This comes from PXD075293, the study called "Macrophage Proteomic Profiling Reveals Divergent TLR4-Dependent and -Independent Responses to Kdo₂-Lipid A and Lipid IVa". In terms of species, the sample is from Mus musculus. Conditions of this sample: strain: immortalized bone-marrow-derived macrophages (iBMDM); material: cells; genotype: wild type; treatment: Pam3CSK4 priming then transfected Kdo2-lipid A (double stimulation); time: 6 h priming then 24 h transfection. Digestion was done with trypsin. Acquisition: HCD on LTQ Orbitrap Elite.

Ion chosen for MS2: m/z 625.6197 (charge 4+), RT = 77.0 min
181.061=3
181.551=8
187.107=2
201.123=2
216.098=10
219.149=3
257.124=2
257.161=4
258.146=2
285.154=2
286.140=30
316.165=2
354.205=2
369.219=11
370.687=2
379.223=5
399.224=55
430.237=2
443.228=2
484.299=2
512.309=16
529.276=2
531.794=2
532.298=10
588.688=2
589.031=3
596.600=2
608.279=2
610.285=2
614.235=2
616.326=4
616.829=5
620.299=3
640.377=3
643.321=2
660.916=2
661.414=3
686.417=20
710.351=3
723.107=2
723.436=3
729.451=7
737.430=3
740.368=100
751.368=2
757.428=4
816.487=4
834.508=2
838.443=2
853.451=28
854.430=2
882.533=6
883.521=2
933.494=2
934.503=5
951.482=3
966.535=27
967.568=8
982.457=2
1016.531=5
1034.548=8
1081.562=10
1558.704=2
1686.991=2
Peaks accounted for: 430.237 y4, 640.377 y6, 737.430 y7, 369.219 y7 2+, 882.533 y16 2+, 588.688 y16 3+, 686.417 y19 3+, 187.107 b2, 443.228 b4, 316.165 y3-NH3, 620.299 b6-NH3
Candidates:
#1 VSQQPPVPPLRPK[+57.0215]PALPPLPTGR - long shot